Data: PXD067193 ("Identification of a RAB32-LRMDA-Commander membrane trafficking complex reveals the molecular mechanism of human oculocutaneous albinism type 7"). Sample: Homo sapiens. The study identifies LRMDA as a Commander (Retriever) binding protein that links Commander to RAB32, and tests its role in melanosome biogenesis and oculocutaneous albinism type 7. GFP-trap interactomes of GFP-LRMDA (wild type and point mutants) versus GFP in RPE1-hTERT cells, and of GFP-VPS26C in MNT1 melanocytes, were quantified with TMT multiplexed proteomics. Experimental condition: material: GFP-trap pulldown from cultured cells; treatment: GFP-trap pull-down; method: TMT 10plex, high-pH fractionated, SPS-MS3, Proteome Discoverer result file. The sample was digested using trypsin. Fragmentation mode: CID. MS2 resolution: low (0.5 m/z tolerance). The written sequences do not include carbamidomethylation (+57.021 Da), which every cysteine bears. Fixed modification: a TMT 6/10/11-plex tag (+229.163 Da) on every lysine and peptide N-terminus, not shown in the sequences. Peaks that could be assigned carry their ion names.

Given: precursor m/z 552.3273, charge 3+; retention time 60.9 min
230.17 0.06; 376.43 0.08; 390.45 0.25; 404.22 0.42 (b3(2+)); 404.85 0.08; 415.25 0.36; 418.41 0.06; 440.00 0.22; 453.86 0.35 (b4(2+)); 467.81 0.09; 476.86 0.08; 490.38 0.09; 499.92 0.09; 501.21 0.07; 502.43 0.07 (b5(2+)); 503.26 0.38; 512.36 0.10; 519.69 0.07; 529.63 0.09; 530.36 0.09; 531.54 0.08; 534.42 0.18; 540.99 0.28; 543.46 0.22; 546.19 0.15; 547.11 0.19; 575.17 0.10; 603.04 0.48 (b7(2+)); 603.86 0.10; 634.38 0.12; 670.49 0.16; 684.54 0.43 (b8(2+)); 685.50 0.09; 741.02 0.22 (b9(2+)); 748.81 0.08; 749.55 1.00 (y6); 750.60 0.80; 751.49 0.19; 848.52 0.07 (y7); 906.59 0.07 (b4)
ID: KGYVPSNYIR (confidence 99%)
Modified residues: only the fixed ones | Calculated mass: 1653.9608 Da | Bond coverage: 6 of 9 | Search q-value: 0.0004 | Source protein: Dynamin-binding protein (DNMBP, Q6XZF7) | Residues: 1563-1572